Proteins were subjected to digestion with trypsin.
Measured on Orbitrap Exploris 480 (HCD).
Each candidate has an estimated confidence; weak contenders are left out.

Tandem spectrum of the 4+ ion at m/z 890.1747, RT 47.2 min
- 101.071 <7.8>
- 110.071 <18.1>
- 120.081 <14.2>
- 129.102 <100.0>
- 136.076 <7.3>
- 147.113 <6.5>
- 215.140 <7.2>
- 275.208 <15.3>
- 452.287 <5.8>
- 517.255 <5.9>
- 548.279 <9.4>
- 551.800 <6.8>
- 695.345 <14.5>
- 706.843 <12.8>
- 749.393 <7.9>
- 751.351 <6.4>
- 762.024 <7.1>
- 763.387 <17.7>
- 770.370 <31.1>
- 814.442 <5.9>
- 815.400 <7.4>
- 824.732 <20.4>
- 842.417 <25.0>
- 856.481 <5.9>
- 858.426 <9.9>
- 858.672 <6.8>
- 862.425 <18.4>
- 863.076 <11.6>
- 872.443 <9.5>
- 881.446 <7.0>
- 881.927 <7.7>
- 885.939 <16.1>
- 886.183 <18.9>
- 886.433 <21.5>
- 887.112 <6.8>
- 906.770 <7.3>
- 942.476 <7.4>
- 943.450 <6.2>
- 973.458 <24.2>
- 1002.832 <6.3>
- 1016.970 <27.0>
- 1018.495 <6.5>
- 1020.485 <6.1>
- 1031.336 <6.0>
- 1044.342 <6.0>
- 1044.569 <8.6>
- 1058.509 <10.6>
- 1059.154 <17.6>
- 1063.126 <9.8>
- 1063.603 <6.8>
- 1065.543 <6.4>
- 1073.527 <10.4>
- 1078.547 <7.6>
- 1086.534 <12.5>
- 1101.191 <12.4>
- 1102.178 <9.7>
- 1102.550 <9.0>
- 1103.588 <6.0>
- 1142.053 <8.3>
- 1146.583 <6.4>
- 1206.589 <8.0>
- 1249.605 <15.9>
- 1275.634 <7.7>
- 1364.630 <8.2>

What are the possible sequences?
#1 GAKKDAEADFIEHLFAAQNHDYLMFFTNTGR, 0.90

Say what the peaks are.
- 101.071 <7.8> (a(2))
- 110.071 <18.1> (immonium H)
- 120.081 <14.2> (b(3)-H2O 2+)
- 129.102 <100.0> (unknown)
- 136.076 <7.3> (immonium Y)
- 147.113 <6.5> (unknown)
- 215.140 <7.2> (unknown)
- 275.208 <15.3> (unknown)
- 452.287 <5.8> (unknown)
- 517.255 <5.9> (b(10) 2+)
- 548.279 <9.4> (y(5))
- 551.800 <6.8> (unknown)
- 695.345 <14.5> (y(6))
- 706.843 <12.8> (b(13) 2+)
- 749.393 <7.9> (unknown)
- 751.351 <6.4> (y(12) 2+)
- 762.024 <7.1> (unknown)
- 763.387 <17.7> (b(14) 2+)
- 770.370 <31.1> (b(21) 3+)
- 814.442 <5.9> (unknown)
- 815.400 <7.4> (unknown)
- 824.732 <20.4> (b(22) 3+)
- 842.417 <25.0> (y(7))
- 856.481 <5.9> (unknown)
- 858.426 <9.9> (unknown)
- 858.672 <6.8> (unknown)
- 862.425 <18.4> (b(23) 3+)
- 863.076 <11.6> (unknown)
- 872.443 <9.5> (b(16) 2+)
- 881.446 <7.0> (unknown)
- 881.927 <7.7> (unknown)
- 885.939 <16.1> (unknown)
- 886.183 <18.9> (unknown)
- 886.433 <21.5> (b(9))
- 887.112 <6.8> (unknown)
- 906.770 <7.3> (unknown)
- 942.476 <7.4> (unknown)
- 943.450 <6.2> (y(16) 2+)
- 973.458 <24.2> (y(8))
- 1002.832 <6.3> (unknown)
- 1016.970 <27.0> (y(17) 2+)
- 1018.495 <6.5> (unknown)
- 1020.485 <6.1> (b(19)-NH3 2+)
- 1031.336 <6.0> (unknown)
- 1044.342 <6.0> (unknown)
- 1044.569 <8.6> (unknown)
- 1058.509 <10.6> (unknown)
- 1059.154 <17.6> (unknown)
- 1063.126 <9.8> (unknown)
- 1063.603 <6.8> (unknown)
- 1065.543 <6.4> (unknown)
- 1073.527 <10.4> (y(18) 2+)
- 1078.547 <7.6> (unknown)
- 1086.534 <12.5> (y(9))
- 1101.191 <12.4> (y(28) 3+)
- 1102.178 <9.7> (unknown)
- 1102.550 <9.0> (unknown)
- 1103.588 <6.0> (unknown)
- 1142.053 <8.3> (y(19) 2+)
- 1146.583 <6.4> (b(11))
- 1206.589 <8.0> (unknown)
- 1249.605 <15.9> (y(10))
- 1275.634 <7.7> (b(12))
- 1364.630 <8.2> (y(11))

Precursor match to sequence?
The theoretical value, m/z 890.1781, yields a relative error of -3.8 ppm.

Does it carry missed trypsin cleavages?
2 altogether: after K3 and K4.

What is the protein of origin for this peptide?
DNA topoisomerase (ATP-hydrolyzing) (Amuc_1286, B2URM6), residues 560 to 590.